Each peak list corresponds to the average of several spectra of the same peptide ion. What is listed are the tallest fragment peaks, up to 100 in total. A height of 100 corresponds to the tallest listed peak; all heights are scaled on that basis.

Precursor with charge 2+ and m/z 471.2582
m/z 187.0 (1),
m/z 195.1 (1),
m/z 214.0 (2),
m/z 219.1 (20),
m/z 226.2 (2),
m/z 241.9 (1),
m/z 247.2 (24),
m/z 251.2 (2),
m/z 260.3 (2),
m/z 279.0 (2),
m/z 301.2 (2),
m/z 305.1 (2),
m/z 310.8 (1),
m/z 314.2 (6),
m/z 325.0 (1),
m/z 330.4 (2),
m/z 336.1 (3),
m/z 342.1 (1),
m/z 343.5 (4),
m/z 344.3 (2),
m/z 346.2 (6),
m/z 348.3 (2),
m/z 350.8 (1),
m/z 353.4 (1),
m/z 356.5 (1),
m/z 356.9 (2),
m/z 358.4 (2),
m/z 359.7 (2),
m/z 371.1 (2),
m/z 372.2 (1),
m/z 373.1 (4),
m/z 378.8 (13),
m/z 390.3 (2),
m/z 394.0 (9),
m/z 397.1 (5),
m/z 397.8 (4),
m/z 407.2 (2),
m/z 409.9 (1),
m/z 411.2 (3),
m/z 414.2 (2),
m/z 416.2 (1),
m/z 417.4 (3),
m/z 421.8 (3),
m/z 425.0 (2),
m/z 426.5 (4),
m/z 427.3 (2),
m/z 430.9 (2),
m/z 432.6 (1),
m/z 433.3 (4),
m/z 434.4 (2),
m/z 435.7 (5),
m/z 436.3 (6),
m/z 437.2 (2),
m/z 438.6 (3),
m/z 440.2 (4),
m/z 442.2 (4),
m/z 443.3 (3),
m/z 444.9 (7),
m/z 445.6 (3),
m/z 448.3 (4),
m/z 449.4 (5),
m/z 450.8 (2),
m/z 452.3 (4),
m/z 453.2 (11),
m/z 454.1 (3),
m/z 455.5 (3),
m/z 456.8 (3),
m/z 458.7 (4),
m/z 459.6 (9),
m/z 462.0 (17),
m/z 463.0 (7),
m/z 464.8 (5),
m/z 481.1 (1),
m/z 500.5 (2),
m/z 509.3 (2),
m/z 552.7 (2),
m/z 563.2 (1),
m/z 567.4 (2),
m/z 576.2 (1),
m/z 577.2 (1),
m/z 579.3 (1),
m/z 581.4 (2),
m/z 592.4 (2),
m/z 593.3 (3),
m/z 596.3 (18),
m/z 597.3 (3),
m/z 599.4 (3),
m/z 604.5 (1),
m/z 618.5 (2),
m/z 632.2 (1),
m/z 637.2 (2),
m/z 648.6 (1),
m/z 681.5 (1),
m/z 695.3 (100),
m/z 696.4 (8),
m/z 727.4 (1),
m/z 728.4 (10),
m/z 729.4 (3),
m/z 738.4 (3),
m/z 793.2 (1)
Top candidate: FVVYQTGK
ID confidence: very strong, 99%
Molecular formula: C45H68N10O12
Share of listed intensity explained: 44%
Bonds covered: 5 of 7
From protein: Histidine biosynthesis bifunctional protein his7 (his7, O59667)
Location: 279-286
Organism: Schizosaccharomyces pombe
Order not shown by the fragments: F1-V2, G7-K8
Fragment ions: 433.3 = y(4) | 596.3 = y(5) | 695.3 = y(6) | 247.2 = b(2) | 346.2 = b(3) | 637.2 = b(5) | 738.4 = b(6) | 219.1 = a(2) | 462.0 = precursor-H2O++ | 434.4 = y(4) isotope | 597.3 = y(5) isotope | 696.4 = y(6) isotope

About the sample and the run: The material is from Schizosaccharomyces pombe. Ions fragmented via CID. Low-resolution MS/MS; allow 0.5 m/z on fragment masses.